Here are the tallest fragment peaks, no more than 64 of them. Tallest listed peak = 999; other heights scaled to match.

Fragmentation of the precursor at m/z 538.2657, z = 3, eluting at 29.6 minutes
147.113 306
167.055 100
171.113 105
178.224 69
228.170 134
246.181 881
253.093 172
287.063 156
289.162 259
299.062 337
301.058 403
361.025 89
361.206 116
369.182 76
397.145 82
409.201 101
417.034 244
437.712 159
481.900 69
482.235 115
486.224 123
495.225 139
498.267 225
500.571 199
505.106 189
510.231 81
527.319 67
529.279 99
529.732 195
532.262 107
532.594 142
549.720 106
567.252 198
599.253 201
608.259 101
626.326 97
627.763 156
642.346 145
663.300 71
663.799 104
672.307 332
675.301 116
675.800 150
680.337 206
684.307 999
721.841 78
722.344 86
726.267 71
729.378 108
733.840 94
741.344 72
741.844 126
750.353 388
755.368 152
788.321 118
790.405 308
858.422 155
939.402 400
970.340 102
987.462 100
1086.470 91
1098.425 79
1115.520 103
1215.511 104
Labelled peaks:
y1 147.113
y2 246.181
y3 361.206
y4 498.267
y5 626.326
y6 755.368
y8++ 486.224
y9 1086.470
y10 1215.511
y10++ 608.259
y11++ 672.307
y12++ 721.841
y13++ 750.353
y13+++ 500.571
b2 171.113
b5 527.319
b6 642.346
b7 729.378
b8 858.422
b9 987.462
b10 1115.520
b12++ 684.307
b13++ 733.840
y2-H2O 228.170
y6-H2O++ 369.182
y10-H2O++ 599.253
y11-H2O++ 663.300
y11-NH3++ 663.799
y13-H2O++ 741.344
y13-NH3++ 741.844
b12-H2O++ 675.301
b12-NH3++ 675.800
precursor-H2O+++ 532.262
precursor-NH3+++ 532.594
int. HD 253.093
y12++ isotope 722.344
Match: LGVKEDSEEQHDVK, 0.99
Molecular formula: C67H109N19O27
Precursor error: +0.8 ppm
Bond coverage: 13 of 13
Protein's organism: Mus musculus
Residues the ladder does not order: none

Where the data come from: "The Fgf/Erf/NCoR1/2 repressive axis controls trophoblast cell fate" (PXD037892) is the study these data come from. Material from Mus musculus was analysed. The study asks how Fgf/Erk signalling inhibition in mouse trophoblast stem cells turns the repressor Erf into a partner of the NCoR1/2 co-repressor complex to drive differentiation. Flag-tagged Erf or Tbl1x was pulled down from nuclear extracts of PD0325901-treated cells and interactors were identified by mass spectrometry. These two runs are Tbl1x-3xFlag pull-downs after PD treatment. Recorded for this sample: strain: TSGFP trophoblast stem cell line; material: trophoblast stem cells; genotype: Tbl1x-3xFlag overexpression; treatment: PD0325901; dose: 3 µM; extract: anti-FLAG co-immunoprecipitation of nuclear extract, on-bead digest; method: Orbitrap Fusion Lumos. Protease used: trypsin. The method of fragmentation was HCD.